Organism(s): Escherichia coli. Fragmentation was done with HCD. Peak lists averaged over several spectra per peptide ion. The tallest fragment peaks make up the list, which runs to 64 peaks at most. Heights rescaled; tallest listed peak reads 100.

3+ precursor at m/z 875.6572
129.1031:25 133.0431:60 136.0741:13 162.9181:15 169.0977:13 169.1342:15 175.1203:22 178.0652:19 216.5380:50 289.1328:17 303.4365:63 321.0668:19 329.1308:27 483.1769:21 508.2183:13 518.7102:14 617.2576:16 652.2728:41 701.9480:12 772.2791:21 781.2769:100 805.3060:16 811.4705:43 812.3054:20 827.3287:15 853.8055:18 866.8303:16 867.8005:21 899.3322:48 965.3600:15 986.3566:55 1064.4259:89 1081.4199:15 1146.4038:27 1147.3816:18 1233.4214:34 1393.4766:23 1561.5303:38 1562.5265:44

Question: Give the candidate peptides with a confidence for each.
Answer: C[Carbamidomethyl]KPVC[Carbamidomethyl]C[Carbamidomethyl]C[Carbamidomethyl]VPAC[Carbamidomethyl]SC[Carbamidomethyl]SSC[Carbamidomethyl]GSC[Carbamidomethyl]GGSK (prob. 0.99)

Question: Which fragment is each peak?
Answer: 781.2769 -> y(15)^2, 1064.4259 -> b(8), 133.0431 -> a(1), 986.3566 -> y(10), 899.3322 -> y(9), 1562.5265 -> y(15) M+1, 652.2728 -> y(7), 1561.5303 -> y(15), 1233.4214 -> y(12), 329.1308 -> PAC[Carbamidomethyl] internal, 1146.4038 -> y(11), 129.1031 -> y(1)-H2O, 1393.4766 -> y(13), 483.1769 -> b(7)^2, 772.2791 -> y(15)-H2O^2, 812.3054 -> y(8), 321.0668 -> C[Carbamidomethyl]C[Carbamidomethyl] internal, 289.1328 -> b(2), 805.3060 -> b(6), 965.3600 -> b(7), 169.0977 -> PA internal, 508.2183 -> y(5)

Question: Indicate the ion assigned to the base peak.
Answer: At m/z 781.2769 the ion is y(15)^2, which denotes the last 15 residues (PACSCSSCGSCGGSK), charge 2+.